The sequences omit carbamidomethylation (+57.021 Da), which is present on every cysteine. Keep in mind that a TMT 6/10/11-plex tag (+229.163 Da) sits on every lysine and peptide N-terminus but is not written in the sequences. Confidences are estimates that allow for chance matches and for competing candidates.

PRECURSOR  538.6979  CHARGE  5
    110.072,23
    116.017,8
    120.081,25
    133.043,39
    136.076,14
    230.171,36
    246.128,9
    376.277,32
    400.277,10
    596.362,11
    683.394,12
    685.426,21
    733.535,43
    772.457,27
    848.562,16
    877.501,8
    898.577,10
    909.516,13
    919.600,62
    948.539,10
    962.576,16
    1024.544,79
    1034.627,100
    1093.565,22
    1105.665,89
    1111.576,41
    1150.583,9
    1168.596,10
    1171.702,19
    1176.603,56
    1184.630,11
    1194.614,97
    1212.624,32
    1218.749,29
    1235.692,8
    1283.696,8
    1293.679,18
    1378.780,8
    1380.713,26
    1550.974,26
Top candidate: VAWVSHDSTVCLADADKK (99%)
PTMs: only the fixed ones
Elemental formula: C110[13C]12H196N27[15N]3O35S
Calculated mass: 2688.4514 Da
Precursor mass error: +0.6 ppm
Explained intensity: 75%
Protein: Actin-related protein 2/3 complex subunit 1B (ARPC1B, O15143)
Residues: 217-234
Marked peaks: y1 +K = 376.277, y2 +K = 733.535, y3 +D = 848.562, y4 +A = 919.600, y5 +D = 1034.627, y6 +A = 1105.665, y7 +L = 1218.749, y8 +C = 1378.780, b2 +VA = 400.277, b4 +WV = 685.426, b5 +S = 772.457, b6 +H = 909.516, b7 +D = 1024.544, b8 +S = 1111.576, b9 +T = 1212.624, b8-H2O = 1093.565, b9-H2O = 1194.614, b10-H2O = 1293.679, a9 = 1184.630, imm(H) = 110.072, imm(C(cam)) = 133.043, intact tag = 230.171

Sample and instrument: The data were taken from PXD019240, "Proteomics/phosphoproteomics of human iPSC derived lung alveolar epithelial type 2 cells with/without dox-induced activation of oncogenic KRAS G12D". The sample was sourced from Homo sapiens. Sample details: strain: iPSC line with NKX2-1 GFP and SFTPC tdTomato reporters; material: iPSC-derived alveolar epithelial type 2 cells; genotype: doxycycline-inducible KRAS G12D in AAVS1; extract: whole proteome; tmt mix: doxycycline vs vehicle. The digestion used trypsin. The instrument was Q Exactive HF-X. These are deconvoluted peaks, so an ion of higher charge, the precursor included, can appear at its 1+ m/z.